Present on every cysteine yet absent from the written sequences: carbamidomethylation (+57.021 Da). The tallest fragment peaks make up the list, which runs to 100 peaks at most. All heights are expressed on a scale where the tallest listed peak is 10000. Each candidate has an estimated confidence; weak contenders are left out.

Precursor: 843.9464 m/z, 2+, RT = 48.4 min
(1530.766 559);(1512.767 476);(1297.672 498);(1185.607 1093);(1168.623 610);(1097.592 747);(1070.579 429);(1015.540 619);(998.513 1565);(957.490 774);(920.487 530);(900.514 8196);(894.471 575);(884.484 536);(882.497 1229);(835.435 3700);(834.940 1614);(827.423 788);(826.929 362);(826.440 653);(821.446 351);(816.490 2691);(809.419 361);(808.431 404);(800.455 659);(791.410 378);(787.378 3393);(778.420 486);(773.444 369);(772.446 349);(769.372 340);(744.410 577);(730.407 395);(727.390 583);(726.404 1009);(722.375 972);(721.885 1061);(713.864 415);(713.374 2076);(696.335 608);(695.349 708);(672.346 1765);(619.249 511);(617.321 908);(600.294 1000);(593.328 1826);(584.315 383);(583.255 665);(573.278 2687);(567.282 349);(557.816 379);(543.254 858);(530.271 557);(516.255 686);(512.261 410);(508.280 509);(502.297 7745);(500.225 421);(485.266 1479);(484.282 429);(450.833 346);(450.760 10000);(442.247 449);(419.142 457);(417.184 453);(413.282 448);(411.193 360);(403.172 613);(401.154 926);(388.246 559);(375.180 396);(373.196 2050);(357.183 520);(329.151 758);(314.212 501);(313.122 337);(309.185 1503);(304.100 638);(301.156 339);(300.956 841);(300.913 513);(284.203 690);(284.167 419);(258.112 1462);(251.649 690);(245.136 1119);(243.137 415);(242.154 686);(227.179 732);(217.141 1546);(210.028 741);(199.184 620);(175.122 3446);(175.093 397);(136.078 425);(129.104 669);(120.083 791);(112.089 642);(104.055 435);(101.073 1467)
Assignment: MLQEAVDGLIDNGRR
How sure: almost certain, 99%
Modifications: none; Elemental formula: C69H119N23O24S; Bond coverage: 12 of 14; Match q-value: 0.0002; Taxon: Brochothrix thermosphacta; Measured neutral mass: 1685.878 Da; Order not fixed by the main ion series: G8-L9, G13-R14
Ion assignments: 101.073 immonium Q; 104.055 immonium M; 112.089 immonium R-NH3; 175.122 y1+; 199.184 internal-LI-CO; 217.141 a2+; 227.179 internal-LI; 242.154 internal-LQ; 245.136 b2+; 258.112 internal-QE; 284.203 internal-GLI; 329.151 internal-QEA; 373.196 b3+; 388.246 y3+; 442.247 y8-NH3++; 450.760 y8++; 484.282 y4-H2O+; 485.266 y4-NH3+; 502.297 y4+; 508.280 y9++; 573.278 b5+; 593.328 y11++; 600.294 y5-NH3+; 617.321 y5+; 672.346 b6+; 713.374 y6-NH3+; 721.885 y13++; 730.407 y6+; 769.372 b7-H2O+; 778.420 y14++; 787.378 b7+; 834.940 parent-H2O++; 835.435 parent-NH3++; 882.497 y8-H2O+; 900.514 y8+; 957.490 b9+; 998.513 y9-NH3+; 1015.540 y9+; 1070.579 b10+; 1097.592 y10-NH3+; 1168.623 y11-NH3+; 1185.607 b11+; 1297.672 y12-NH3+; 1512.767 b14+

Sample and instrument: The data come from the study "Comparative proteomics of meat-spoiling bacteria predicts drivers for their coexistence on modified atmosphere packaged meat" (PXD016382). Sample conditions: material: bacterial cells; medium: meat simulation medium; time: exponential growth phase. Digested with trypsin. Precursors were fragmented using HCD; instrument: Q Exactive HF-X.